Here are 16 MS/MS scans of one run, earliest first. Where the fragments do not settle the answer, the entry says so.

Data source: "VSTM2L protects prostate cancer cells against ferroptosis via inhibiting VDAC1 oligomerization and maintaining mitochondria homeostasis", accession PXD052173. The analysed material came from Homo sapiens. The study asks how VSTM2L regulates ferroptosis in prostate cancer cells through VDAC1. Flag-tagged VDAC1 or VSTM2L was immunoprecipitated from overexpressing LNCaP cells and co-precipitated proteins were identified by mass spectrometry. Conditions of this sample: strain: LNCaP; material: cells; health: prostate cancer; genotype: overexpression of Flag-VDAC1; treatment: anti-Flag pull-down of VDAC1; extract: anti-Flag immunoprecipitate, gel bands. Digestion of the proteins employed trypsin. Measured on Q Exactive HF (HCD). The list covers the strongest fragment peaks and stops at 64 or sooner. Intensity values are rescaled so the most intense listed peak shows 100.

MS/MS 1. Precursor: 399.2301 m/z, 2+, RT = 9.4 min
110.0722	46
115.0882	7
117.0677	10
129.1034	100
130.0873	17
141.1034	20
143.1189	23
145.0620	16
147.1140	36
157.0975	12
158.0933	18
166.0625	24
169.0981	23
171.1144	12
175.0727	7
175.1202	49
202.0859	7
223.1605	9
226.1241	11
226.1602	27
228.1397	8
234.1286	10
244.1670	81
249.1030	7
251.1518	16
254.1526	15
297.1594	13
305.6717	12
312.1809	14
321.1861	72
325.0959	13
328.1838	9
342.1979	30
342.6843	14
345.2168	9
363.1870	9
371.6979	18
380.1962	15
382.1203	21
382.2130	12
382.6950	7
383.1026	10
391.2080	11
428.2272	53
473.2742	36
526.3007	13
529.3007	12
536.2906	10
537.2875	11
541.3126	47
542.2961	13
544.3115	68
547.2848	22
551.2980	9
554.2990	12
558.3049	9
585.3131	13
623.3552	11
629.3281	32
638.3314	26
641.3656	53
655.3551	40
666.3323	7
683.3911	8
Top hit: (fo)-KPAGATPK (probable, 90%)
Marked peaks:
| m/z | ion |
|---|---|
| 147.1140 | y1 +K |
| 244.1670 | y2 +P |
| 345.2168 | y3 +T |
| 473.2742 | y5 +GA |
| 544.3115 | y6 +A |
| 641.3656 | y7 +P |
| 321.1861 | y7++ |
| 157.0975 | b1 +(fo)-K |
| 254.1526 | b2 +P |
| 382.2130 | b4 +AG |
| 554.2990 | b6 +AT |
| 130.0873 | y1-NH3 |
| 328.1838 | y3-NH3 |
| 228.1397 | y5-H2O++ |
| 526.3007 | y6-H2O |
| 623.3552 | y7-H2O |
| 312.1809 | y7-H2O++ |
| 536.2906 | b6-H2O |
| 129.1034 | a1 |
| 226.1602 | a2 |
| 141.1034 | PA-CO internal |
| 169.0981 | PA internal |
| 297.1594 | PAGA internal |

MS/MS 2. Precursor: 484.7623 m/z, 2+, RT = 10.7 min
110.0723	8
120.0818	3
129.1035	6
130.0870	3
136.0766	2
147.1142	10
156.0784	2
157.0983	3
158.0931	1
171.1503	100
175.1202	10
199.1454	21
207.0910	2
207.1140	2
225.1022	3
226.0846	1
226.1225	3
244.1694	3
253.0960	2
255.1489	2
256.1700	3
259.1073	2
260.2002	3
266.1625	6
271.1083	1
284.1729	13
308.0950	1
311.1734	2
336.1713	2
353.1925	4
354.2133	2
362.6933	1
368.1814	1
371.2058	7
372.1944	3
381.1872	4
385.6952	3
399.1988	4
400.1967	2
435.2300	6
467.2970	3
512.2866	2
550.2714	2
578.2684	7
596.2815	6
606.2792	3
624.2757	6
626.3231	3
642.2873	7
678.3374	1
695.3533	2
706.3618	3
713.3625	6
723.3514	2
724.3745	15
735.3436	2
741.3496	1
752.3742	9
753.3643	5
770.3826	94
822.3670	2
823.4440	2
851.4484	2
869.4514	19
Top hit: VVGSNIS(fo)HK (probable, 85%)
Marked peaks:
| m/z | ion |
|---|---|
| 147.1142 | y1 +K |
| 284.1729 | y2 +H |
| 399.1988 | y3 +S(fo) |
| 512.2866 | y4 +I |
| 626.3231 | y5 +N |
| 713.3625 | y6 +S |
| 770.3826 | y7 +G |
| 385.6952 | y7++ |
| 869.4514 | y8 +V |
| 435.2300 | y8++ |
| 199.1454 | b2 +VV |
| 256.1700 | b3 +G |
| 129.1035 | y1-H2O |
| 130.0870 | y1-NH3 |
| 266.1625 | y2-H2O |
| 381.1872 | y3-H2O |
| 695.3533 | y6-H2O |
| 752.3742 | y7-H2O |
| 753.3643 | y7-NH3 |
| 851.4484 | y8-H2O |
| 171.1503 | a2 |
| 157.0983 | VG internal |
| 253.0960 | S(fo)H internal |
| 259.1073 | GSN internal |
| 110.0723 | Imm-H |

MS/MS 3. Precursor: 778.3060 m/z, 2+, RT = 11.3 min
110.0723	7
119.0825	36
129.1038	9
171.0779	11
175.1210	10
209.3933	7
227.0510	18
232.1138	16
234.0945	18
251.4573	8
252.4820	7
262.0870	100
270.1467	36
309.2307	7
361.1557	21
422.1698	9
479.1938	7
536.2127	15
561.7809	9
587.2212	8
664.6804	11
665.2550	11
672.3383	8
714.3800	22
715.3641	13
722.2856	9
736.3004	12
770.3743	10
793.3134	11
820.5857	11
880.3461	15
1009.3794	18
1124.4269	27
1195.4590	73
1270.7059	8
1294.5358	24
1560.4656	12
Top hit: TC(cam)VADESAE(cam)NC(cam)DK (favoured, 65%)
Marked peaks:
| m/z | ion |
|---|---|
| 422.1698 | y3 +C(cam)DK |
| 536.2127 | y4 +N |
| 722.2856 | y5 +E(cam) |
| 793.3134 | y6 +A |
| 880.3461 | y7 +S |
| 1009.3794 | y8 +E |
| 1124.4269 | y9 +D |
| 1195.4590 | y10 +A |
| 1294.5358 | y11 +V |
| 262.0870 | b2 +TC(cam) |
| 361.1557 | b3 +V |
| 129.1038 | y1-H2O |
| 234.0945 | a2 |

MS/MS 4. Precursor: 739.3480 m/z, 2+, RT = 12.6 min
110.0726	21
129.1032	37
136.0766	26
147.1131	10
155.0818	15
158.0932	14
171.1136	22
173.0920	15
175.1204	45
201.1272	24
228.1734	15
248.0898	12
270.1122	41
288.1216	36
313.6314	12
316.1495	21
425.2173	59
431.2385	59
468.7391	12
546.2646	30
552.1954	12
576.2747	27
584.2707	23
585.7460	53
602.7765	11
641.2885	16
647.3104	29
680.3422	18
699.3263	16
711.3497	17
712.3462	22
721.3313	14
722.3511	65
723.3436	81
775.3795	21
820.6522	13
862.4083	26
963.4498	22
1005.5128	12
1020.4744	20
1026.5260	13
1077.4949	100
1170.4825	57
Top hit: ATDLGGTSQAGTS(fo)QR (favoured, 65%); or ATDLGGTSQAGT(fo)SQR (outside chance, 25%)
Positional isomers that this scan does not fully resolve.
Marked peaks (best match):
| m/z | ion |
|---|---|
| 175.1204 | y1 +R |
| 576.2747 | y5 |
| 647.3104 | y6 +A |
| 775.3795 | y7 +Q |
| 862.4083 | y8 +S |
| 963.4498 | y9 +T |
| 1020.4744 | y10 +G |
| 1077.4949 | y11 +G |
| 173.0920 | b2 +AT |
| 288.1216 | b3 +D |
| 158.0932 | y1-NH3 |
| 155.0818 | b2-H2O |
| 270.1122 | b3-H2O |

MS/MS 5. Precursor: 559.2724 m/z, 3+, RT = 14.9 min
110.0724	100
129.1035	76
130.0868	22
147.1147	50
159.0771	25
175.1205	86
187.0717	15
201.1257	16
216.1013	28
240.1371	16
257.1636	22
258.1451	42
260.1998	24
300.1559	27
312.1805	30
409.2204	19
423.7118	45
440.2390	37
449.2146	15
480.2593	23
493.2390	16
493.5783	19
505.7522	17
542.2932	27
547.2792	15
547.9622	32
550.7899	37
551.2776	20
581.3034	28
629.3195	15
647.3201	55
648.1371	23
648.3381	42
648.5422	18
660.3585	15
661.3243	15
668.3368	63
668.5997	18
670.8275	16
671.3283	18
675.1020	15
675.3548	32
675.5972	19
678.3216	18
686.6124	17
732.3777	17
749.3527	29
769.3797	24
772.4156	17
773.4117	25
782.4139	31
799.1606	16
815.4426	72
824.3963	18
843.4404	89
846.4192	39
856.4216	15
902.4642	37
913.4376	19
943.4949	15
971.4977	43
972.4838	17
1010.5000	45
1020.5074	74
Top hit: (fo)-VAHSDKPGSTSTASFR (favoured, 80%)
Marked peaks:
| m/z | ion |
|---|---|
| 175.1205 | y1 +R |
| 409.2204 | y3 +SF |
| 480.2593 | y4 +A |
| 581.3034 | y5 +T |
| 668.3368 | y6 +S |
| 769.3797 | y7 +T |
| 856.4216 | y8 +S |
| 913.4376 | y9 +G |
| 1010.5000 | y10 +P |
| 505.7522 | y10++ |
| 670.8275 | y13++ +SDK |
| 493.2390 | y14+++ +H |
| 110.0724 | Imm-H |
| 493.5783 | y14+++ M+1 |
| 671.3283 | y13++ M+1 |

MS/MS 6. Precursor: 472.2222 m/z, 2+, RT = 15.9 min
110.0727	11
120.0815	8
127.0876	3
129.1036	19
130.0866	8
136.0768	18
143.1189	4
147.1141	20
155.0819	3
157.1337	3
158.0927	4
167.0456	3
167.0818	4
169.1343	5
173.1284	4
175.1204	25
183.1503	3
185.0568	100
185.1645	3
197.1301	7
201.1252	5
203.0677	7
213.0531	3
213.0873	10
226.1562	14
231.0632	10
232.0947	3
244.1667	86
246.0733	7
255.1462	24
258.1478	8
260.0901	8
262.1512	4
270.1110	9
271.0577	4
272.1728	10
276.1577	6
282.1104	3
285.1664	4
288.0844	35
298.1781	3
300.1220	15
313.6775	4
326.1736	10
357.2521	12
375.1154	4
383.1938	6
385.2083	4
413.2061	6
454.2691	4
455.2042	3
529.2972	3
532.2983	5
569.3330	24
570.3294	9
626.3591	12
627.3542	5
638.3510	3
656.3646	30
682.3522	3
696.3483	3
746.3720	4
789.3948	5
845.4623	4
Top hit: DD(cam)SPDLPK (uncertain, 40%); or D(cam)DSPDLPK (outside chance, 30%)
Positional isomers that this scan does not fully resolve.
Marked peaks (best match):
| m/z | ion |
|---|---|
| 147.1141 | y1 +K |
| 244.1667 | y2 +P |
| 357.2521 | y3 +L |
| 569.3330 | y5 +PD |
| 285.1664 | y5++ |
| 656.3646 | y6 +S |
| 288.0844 | b2 +DD(cam) |
| 375.1154 | b3 +S |
| 129.1036 | y1-H2O |
| 130.0866 | y1-NH3 |
| 226.1562 | y2-H2O |
| 454.2691 | y4-H2O |
| 638.3510 | y6-H2O |
| 260.0901 | a2 |
| 282.1104 | SPD-H2O internal |
| 300.1220 | SPD internal |
| 326.1736 | PDL internal |
| 413.2061 | SPDL internal |

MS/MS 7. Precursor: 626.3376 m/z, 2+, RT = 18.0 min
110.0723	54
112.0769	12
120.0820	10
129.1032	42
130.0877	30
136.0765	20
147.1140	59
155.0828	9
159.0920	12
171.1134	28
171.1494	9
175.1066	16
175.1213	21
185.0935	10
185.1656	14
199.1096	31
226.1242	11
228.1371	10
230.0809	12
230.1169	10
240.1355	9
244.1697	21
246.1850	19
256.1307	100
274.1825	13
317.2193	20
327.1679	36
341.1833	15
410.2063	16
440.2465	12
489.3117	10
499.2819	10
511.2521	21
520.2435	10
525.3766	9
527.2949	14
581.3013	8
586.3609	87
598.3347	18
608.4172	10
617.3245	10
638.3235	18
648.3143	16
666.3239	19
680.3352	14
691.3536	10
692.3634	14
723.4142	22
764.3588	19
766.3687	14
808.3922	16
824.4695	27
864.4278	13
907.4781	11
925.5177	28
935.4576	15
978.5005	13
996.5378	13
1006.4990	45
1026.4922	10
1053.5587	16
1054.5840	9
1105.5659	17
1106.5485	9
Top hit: (fo)-GLGATTHPTAAVK (probable, 85%)
Marked peaks:
| m/z | ion |
|---|---|
| 147.1140 | y1 +K |
| 246.1850 | y2 +V |
| 317.2193 | y3 +A |
| 489.3117 | y5 +TA |
| 586.3609 | y6 +P |
| 723.4142 | y7 +H |
| 824.4695 | y8 +T |
| 925.5177 | y9 +T |
| 996.5378 | y10 +A |
| 1053.5587 | y11 +G |
| 527.2949 | y11++ |
| 199.1096 | b2 +(fo)-GL |
| 256.1307 | b3 +G |
| 327.1679 | b4 +A |
| 666.3239 | b7 +TTH |
| 864.4278 | b9 +PT |
| 935.4576 | b10 +A |
| 1006.4990 | b11 +A |
| 1105.5659 | b12 +V |
| 129.1032 | y1-H2O |
| 130.0877 | y1-NH3 |
| 410.2063 | b5-H2O |
| 511.2521 | b6-H2O |
| 648.3143 | b7-H2O |
| 171.1134 | a2 |
| 228.1371 | a3 |
| 978.5005 | a11 |
| 230.1169 | GAT internal |
| 341.1833 | PTAA internal |
| 110.0723 | Imm-H |

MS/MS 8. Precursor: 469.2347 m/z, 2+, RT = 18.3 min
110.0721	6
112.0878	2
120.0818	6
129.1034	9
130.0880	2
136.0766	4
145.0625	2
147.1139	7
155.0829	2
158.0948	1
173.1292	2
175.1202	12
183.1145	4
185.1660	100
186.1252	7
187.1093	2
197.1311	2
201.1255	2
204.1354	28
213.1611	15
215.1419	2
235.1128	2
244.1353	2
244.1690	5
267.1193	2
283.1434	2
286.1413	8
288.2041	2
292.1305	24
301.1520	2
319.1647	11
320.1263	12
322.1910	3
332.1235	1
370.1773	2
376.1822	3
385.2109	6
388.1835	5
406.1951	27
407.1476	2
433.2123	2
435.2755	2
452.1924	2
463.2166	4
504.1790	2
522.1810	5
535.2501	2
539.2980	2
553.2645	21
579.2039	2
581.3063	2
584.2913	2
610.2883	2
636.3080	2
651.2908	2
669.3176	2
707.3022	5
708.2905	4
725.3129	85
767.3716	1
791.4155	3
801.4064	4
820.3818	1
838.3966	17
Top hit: VID(cam)FSDGK (favoured, 75%)
Marked peaks:
| m/z | ion |
|---|---|
| 147.1139 | y1 +K |
| 204.1354 | y2 +G |
| 319.1647 | y3 +D |
| 406.1951 | y4 +S |
| 553.2645 | y5 +F |
| 725.3129 | y6 +D(cam) |
| 838.3966 | y7 +I |
| 213.1611 | b2 +VI |
| 385.2109 | b3 +D(cam) |
| 129.1034 | y1-H2O |
| 130.0880 | y1-NH3 |
| 186.1252 | y2-H2O |
| 187.1093 | y2-NH3 |
| 301.1520 | y3-H2O |
| 388.1835 | y4-H2O |
| 535.2501 | y5-H2O |
| 707.3022 | y6-H2O |
| 708.2905 | y6-NH3 |
| 820.3818 | y7-H2O |
| 185.1660 | a2 |
| 286.1413 | ID(cam) internal |
| 292.1305 | D(cam)F-CO internal |
| 320.1263 | D(cam)F internal |
| 433.2123 | ID(cam)F internal |
| 120.0818 | Imm-F |

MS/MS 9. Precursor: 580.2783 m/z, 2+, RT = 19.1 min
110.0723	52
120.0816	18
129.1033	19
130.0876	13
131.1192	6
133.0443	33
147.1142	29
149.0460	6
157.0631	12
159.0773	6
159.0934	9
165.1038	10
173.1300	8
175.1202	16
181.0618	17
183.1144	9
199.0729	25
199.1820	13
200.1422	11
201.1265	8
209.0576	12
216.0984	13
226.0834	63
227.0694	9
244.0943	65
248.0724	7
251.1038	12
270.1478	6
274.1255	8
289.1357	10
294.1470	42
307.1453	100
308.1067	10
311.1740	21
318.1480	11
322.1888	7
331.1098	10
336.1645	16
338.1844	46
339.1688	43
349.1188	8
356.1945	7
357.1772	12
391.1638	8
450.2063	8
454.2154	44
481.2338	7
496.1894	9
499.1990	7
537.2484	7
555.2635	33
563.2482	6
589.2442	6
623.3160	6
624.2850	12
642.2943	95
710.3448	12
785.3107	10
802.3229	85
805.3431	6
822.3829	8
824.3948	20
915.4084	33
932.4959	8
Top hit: (fo)-GIHNSIGDYR (uncertain, 45%)
Marked peaks:
| m/z | ion |
|---|---|
| 175.1202 | y1 +R |
| 338.1844 | y2 +Y |
| 623.3160 | y5 +IGD |
| 710.3448 | y6 +S |
| 824.3948 | y7 +N |
| 481.2338 | y8++ +H |
| 336.1645 | b3 +(fo)-GIH |
| 450.2063 | b4 +N |
| 537.2484 | b5 +S |
| 822.3829 | b8 +IGD |
| 805.3431 | b8-NH3 |
| 110.0723 | Imm-H |

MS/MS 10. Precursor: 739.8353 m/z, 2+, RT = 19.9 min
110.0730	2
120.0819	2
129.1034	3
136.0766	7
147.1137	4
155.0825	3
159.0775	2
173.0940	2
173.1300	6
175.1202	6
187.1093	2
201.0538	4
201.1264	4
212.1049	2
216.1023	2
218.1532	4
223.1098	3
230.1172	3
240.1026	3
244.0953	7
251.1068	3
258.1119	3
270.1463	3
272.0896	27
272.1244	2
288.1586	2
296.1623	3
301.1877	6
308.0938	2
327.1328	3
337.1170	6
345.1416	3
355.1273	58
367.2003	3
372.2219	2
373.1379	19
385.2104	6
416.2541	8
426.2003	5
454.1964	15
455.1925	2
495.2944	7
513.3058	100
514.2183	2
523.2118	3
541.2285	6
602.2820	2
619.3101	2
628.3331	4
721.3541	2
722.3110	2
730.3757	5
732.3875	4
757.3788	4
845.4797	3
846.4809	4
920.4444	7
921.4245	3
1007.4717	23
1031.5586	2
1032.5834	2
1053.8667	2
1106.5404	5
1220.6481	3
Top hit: (fo)-GDATVSYEDPPTAK (probable, 90%)
Marked peaks:
| m/z | ion |
|---|---|
| 147.1137 | y1 +K |
| 218.1532 | y2 +A |
| 416.2541 | y4 +PT |
| 513.3058 | y5 +P |
| 628.3331 | y6 +D |
| 757.3788 | y7 +E |
| 920.4444 | y8 +Y |
| 1007.4717 | y9 +S |
| 1106.5404 | y10 +V |
| 201.0538 | b2 +(fo)-GD |
| 272.0896 | b3 +A |
| 373.1379 | b4 +T |
| 722.3110 | b7 +VSY |
| 129.1034 | y1-H2O |
| 201.1264 | y2-NH3 |
| 301.1877 | y3-H2O |
| 495.2944 | y5-H2O |
| 355.1273 | b4-H2O |
| 454.1964 | b5-H2O |
| 541.2285 | b6-H2O |
| 244.0953 | a3 |
| 345.1416 | a4 |
| 155.0825 | AT-H2O internal |
| 173.0940 | AT internal |
| 187.1093 | VS internal |
| 223.1098 | SY-CO internal |
| 251.1068 | SY internal |
| 270.1463 | PTA internal |
| 288.1586 | TVS internal |
| 296.1623 | PPT internal |
| 367.2003 | PPTA internal |
| 136.0766 | Imm-Y |

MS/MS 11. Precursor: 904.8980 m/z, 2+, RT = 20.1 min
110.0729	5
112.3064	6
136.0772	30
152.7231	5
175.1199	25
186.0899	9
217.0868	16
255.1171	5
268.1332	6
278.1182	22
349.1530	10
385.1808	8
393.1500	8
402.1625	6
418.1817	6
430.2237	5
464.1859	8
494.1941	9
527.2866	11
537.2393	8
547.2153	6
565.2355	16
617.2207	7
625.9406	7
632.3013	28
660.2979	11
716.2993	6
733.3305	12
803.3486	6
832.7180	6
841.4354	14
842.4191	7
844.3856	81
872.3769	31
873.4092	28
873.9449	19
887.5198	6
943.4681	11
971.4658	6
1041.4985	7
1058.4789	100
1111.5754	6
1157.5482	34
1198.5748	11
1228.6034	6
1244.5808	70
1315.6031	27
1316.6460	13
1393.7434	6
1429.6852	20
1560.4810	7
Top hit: TDYNASVS(fo)VPDSSGPER (uncertain, 40%)
Marked peaks:
| m/z | ion |
|---|---|
| 175.1199 | y1 +R |
| 632.3013 | y6 |
| 844.3856 | y8 +PD |
| 1058.4789 | y10 +S(fo)V |
| 1157.5482 | y11 +V |
| 1244.5808 | y12 +S |
| 1315.6031 | y13 +A |
| 494.1941 | b4 |
| 565.2355 | b5 +A |
| 547.2153 | b5-H2O |
| 186.0899 | NA internal |
| 349.1530 | YNA internal |
| 136.0772 | Imm-Y |

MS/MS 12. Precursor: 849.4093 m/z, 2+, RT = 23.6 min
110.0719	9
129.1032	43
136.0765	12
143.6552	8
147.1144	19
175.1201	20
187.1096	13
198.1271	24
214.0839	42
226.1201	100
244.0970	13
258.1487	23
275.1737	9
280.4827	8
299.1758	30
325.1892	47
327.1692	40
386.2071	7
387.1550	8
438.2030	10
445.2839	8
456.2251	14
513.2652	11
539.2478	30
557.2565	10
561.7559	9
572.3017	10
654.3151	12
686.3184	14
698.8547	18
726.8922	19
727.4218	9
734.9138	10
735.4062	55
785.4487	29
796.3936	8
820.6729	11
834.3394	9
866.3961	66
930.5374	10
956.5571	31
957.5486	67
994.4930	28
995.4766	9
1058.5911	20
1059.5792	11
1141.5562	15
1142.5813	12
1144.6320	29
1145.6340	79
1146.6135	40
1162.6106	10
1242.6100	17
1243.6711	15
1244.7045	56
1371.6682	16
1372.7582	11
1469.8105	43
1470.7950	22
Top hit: (fo)-QGLETFKPDYSEQK (probable, 90%)
Marked peaks:
| m/z | ion |
|---|---|
| 147.1144 | y1 +K |
| 275.1737 | y2 +Q |
| 654.3151 | y5 +YSE |
| 866.3961 | y7 +PD |
| 994.4930 | y8 +K |
| 1141.5562 | y9 +F |
| 1242.6100 | y10 +T |
| 214.0839 | b2 +(fo)-QG |
| 327.1692 | b3 +L |
| 557.2565 | b5 +ET |
| 129.1032 | y1-H2O |
| 258.1487 | y2-NH3 |
| 386.2071 | y3-H2O |
| 438.2030 | b4-H2O |
| 539.2478 | b5-H2O |
| 299.1758 | a3 |
| 136.0765 | Imm-Y |

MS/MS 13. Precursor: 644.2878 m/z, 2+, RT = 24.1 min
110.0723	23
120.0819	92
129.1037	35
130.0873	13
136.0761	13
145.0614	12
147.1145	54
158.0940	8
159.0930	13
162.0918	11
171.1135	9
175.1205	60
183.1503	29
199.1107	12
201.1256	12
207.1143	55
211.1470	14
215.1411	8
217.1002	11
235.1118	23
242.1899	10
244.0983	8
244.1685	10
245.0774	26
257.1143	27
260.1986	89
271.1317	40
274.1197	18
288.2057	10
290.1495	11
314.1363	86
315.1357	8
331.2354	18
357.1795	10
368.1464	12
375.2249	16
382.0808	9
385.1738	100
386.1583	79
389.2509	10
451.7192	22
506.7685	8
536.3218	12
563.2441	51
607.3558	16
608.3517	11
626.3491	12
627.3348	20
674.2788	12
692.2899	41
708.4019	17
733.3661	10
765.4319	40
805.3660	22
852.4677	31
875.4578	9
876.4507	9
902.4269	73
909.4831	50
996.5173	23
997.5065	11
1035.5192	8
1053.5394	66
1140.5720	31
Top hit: (fo)-IDEPLEGSEDR (probable, 85%)
Marked peaks:
| m/z | ion |
|---|---|
| 175.1205 | y1 +R |
| 290.1495 | y2 +D |
| 563.2441 | y5 +GSE |
| 692.2899 | y6 +E |
| 805.3660 | y7 +L |
| 902.4269 | y8 +P |
| 451.7192 | y8++ |
| 257.1143 | b2 +(fo)-ID |
| 386.1583 | b3 +E |
| 158.0940 | y1-NH3 |
| 674.2788 | y6-H2O |
| 368.1464 | b3-H2O |

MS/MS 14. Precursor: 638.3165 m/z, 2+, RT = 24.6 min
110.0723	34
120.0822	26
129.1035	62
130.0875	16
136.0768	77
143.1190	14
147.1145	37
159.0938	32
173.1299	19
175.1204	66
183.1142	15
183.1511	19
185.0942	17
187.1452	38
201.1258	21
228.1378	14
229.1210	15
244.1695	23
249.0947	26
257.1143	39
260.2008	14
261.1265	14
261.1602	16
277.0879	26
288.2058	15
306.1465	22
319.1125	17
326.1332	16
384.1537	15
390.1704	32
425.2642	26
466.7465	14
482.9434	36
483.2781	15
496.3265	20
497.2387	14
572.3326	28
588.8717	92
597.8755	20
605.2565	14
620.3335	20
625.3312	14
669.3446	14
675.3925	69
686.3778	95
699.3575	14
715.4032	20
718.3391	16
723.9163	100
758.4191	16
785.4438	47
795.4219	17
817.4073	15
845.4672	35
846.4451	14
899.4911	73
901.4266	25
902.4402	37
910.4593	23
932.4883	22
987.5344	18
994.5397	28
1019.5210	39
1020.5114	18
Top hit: (fo)-EVSSSFDHVIK (favoured, 70%)
Marked peaks:
| m/z | ion |
|---|---|
| 147.1145 | y1 +K |
| 260.2008 | y2 +I |
| 496.3265 | y4 +HV |
| 758.4191 | y6 +FD |
| 845.4672 | y7 +S |
| 932.4883 | y8 +S |
| 466.7465 | y8++ |
| 1019.5210 | y9 +S |
| 257.1143 | b2 +(fo)-EV |
| 129.1035 | y1-H2O |
| 130.0875 | y1-NH3 |
| 326.1332 | b3-H2O |
| 229.1210 | a2 |
| 110.0723 | Imm-H |
| 120.0822 | Imm-F |

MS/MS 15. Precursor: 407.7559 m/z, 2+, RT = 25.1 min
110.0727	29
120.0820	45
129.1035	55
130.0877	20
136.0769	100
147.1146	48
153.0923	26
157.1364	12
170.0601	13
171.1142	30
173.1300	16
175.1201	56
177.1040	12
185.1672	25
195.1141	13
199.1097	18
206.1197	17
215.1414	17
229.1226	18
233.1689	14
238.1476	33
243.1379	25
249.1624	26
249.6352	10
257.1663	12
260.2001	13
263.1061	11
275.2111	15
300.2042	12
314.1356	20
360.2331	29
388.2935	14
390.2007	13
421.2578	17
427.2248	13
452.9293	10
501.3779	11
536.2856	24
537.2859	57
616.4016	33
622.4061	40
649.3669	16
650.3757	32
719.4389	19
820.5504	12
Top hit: (fo)-GIDLLKK (probable, 85%)
Marked peaks:
| m/z | ion |
|---|---|
| 147.1146 | y1 +K |
| 275.2111 | y2 +K |
| 388.2935 | y3 +L |
| 501.3779 | y4 +L |
| 616.4016 | y5 +D |
| 199.1097 | b2 +(fo)-GI |
| 314.1356 | b3 +D |
| 427.2248 | b4 +L |
| 129.1035 | y1-H2O |
| 130.0877 | y1-NH3 |
| 650.3757 | b6-H2O |
| 171.1142 | a2 |

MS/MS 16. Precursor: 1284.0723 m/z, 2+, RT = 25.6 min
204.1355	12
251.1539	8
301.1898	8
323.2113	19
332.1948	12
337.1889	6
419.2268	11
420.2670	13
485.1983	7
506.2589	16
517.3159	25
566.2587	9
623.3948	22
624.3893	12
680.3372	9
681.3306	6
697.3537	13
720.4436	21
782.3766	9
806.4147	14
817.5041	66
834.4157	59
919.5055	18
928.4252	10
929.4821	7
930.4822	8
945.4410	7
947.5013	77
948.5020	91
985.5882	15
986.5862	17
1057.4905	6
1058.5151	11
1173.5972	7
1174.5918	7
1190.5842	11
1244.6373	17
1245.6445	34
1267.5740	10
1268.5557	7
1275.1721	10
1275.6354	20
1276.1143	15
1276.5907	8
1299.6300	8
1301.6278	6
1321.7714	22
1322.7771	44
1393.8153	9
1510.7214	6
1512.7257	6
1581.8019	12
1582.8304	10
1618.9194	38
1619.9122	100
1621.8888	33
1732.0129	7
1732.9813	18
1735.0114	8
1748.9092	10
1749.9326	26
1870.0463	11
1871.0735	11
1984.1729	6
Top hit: EIETYH(cam)NLLEGGQEDFESSGAGK (outside chance, 15%); or EIE(cam)TYHNLLEGGQEDFESSGAGK (outside chance, 10%); or E(cam)IETYHNLLEGGQEDFESSGAGK (outside chance, 10%)
Positional isomers that this scan does not fully resolve.
Marked peaks (best match):
| m/z | ion |
|---|---|
| 204.1355 | y2 +GK |
| 332.1948 | y4 +GA |
| 419.2268 | y5 +S |
| 506.2589 | y6 +S |
| 782.3766 | y8 +FE |
| 1268.5557 | y13 |
| 1057.4905 | b8 |
| 1299.6300 | b10 +LE |